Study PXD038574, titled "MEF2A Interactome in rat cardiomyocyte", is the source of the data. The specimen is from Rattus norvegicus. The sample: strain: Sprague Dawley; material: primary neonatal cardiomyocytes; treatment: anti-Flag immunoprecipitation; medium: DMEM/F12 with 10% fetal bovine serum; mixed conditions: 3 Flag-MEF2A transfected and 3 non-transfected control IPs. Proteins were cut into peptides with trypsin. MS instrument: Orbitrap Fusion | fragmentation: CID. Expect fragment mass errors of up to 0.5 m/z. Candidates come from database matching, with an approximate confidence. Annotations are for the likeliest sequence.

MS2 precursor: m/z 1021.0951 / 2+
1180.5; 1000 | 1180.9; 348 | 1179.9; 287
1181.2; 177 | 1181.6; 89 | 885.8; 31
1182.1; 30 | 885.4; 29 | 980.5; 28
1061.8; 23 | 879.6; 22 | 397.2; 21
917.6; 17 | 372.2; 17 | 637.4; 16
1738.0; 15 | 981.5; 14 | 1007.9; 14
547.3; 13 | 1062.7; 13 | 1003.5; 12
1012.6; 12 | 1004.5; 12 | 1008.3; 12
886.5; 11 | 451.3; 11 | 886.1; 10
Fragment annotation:
451.3 y1
879.6 b5
980.5 b6
981.5 b6 13C
1061.8 y7
1062.7 y7 13C
Top hit: [+304.2054]-FANEITPITISVK[+304.2054]
How sure: 0.90
Runners-up: nothing close
Cleavages seen: 3 of 12; Taxon: Rattus norvegicus; Order taken from the database: F1-I5, P7-V12